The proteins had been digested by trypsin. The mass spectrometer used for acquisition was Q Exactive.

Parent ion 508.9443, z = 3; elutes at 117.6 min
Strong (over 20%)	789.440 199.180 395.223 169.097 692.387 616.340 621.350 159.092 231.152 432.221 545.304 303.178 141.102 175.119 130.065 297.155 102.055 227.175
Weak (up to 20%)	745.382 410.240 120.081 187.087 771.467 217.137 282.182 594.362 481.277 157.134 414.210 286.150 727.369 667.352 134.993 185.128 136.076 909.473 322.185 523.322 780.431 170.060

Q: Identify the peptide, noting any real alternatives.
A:
  LPAQLAWEALEQR, probability 99%

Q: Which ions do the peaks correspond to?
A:
  102.055 imm E
  159.092 imm W
  175.119 y1
  282.182 b3
  286.150 y2-NH3
  297.155 int PAQ
  303.178 y2
  410.240 b4
  414.210 y3-H2O
  432.221 y3
  481.277 int PAQLA
  523.322 b5
  545.304 y4
  594.362 b6
  616.340 y5
  667.352 int PAQLAW
  727.369 y6-H2O
  745.382 y6
  780.431 b7
  909.473 b8